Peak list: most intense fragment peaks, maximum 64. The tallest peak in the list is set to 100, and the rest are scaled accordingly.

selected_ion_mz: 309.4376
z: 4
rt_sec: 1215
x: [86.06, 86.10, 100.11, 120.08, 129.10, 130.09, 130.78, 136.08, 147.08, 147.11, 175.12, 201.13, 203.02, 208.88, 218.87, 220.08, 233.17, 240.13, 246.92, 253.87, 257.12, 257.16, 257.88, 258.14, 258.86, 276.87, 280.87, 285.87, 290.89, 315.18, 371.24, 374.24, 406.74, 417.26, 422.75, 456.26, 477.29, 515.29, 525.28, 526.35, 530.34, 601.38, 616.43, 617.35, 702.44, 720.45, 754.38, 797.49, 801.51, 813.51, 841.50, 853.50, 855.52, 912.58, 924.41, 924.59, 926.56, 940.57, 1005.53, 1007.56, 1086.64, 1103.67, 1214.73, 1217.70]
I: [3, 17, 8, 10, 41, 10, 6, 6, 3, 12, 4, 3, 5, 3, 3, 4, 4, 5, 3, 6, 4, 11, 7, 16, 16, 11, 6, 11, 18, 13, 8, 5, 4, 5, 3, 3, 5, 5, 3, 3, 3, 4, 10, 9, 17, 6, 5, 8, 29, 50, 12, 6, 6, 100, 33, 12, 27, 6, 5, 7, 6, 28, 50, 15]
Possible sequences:
  KVYDKAINRK (prob. 0.90)
Modifications: none
Calculated monoisotopic mass: 1233.7194 Da
Mass error: +1.6 ppm
Bonds covered: 6 of 9
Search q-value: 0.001
From protein: Nipped-B-like protein (NIPBL, Q6KC79)
Taxon: Homo sapiens
Observed mass: 1233.721 Da
Residues whose order the peaks leave open: K1-V2, D4-K5, N8-R9
Ions assigned: {"86.10": "immonium L/I", "129.10": "y1-H2O", "130.09": "y1-NH3", "136.08": "immonium Y", "147.11": "y1", "257.16": "y4-NH3 2+", "417.26": "y3", "422.75": "y7 2+", "530.34": "y4", "601.38": "y5", "1007.56": "y8"}

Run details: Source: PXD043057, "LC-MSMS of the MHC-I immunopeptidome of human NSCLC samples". Sample: Homo sapiens. Recorded for this sample: material: lung tumor tissue; clinical group: non-small cell lung carcinoma; extract: MHC class I immunoprecipitation (W6/32), eluted peptides. No protease was used to prepare these peptides. The instrument in this experiment was orbitrap.